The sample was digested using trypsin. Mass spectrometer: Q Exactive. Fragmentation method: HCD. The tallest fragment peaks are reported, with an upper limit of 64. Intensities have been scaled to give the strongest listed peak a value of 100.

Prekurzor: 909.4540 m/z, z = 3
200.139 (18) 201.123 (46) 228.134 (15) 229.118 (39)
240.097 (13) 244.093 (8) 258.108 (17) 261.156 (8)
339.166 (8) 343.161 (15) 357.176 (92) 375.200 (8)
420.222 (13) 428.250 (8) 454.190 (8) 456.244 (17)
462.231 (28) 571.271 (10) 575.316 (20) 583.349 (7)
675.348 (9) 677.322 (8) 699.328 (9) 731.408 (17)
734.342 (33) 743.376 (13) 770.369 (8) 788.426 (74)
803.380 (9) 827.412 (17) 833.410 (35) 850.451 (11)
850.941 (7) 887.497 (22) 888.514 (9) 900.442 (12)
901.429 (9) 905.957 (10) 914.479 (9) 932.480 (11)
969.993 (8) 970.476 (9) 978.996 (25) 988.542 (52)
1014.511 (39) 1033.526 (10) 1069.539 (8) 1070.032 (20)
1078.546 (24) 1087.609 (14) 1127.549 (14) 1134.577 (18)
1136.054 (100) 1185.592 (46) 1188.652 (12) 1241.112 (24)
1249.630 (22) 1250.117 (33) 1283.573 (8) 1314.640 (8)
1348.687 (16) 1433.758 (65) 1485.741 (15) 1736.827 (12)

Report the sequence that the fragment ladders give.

Since the precursor at m/z 909.4540 has charge 3+, its neutral mass is 2725.340 Da.

For the y series, read from the C-terminus and start from water plus a proton (19.018):
y2 261.156: +242.138 = a gap, perhaps E + L/I, or K + N
y3 375.200: +114.044 = N
y4 462.231: +87.031 = S
y5 575.316: +113.085 = L/I
y? 731.408: +156.092 = a gap, perhaps R, or G + V
y? 788.426: +57.018 = G
y? 887.497: +99.071 = V
y? 988.542: +101.045 = T
y? 1087.609: +99.067 = V
y? 1188.652: +101.043 = T
y? 1348.687: +160.035 = C(+57.02)
y? 1485.741: +137.054 = H
Gap between the last y ion and the whole peptide (MH+): 1240.61 = a stretch of undetermined residues

For the b series, read from the N-terminus and start from a proton (1.007):
b2 229.118: +228.111 = a gap, perhaps D + L/I, or E + V, or M + P
b3 357.176: +128.058 = Q
b4 456.244: +99.068 = V
b5 571.271: +115.027 = D
b6 699.328: +128.057 = Q
b7 770.369: +71.041 = A

Between the cleavages of b 770.369 and y 1485.741, by the precursor mass: 471.24 = a stretch of undetermined residues

Result: <gap 228.111>QVDQA<gap 471.24>HC(+57.02)TVTVG<gap 156.092>LSN<gap 242.138>, incomplete where a mass is shown. Leu and Ile weigh the same, so both are written L.

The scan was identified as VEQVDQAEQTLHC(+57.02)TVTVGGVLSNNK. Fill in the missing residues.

Gap 228.111 -> VE (228.111)
Gap 471.24 -> EQTL (471.233)
Gap 156.092 -> GV (156.090)
Gap 242.138 -> NK (242.138)
Peptide mass: 2725.334 Da (calculated).

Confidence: secure
Annotation:
internal QV-CO	200.139
a2	201.123
internal QV	228.134
b2	229.118
internal EQ-H2O	240.097
internal DQ	244.093
internal EQ	258.108
y2	261.156
b3-H2O	339.166
internal QVD	343.161
b3	357.176
y3	375.200
a4	428.250
b4	456.244
y4	462.231
b5	571.271
y5	575.316
b6	699.328
y7	731.408
y14 2+	743.376
b7	770.369
y8	788.426
y23 3+	833.410
y16 2+	850.451
y9	887.497
y17-NH3 2+	905.957
y17 2+	914.479
y18-H2O 2+	969.993
y18-NH3 2+	970.476
y18 2+	978.996
y10	988.542
y19 2+	1014.511
y20-H2O 2+	1069.539
y20-NH3 2+	1070.032
y20 2+	1078.546
y11	1087.609
y21-NH3 2+	1127.549
y21 2+	1136.054
y22 2+	1185.592
y12	1188.652
y23-NH3 2+	1241.112
y23 2+	1249.630
y13	1348.687
y14	1485.741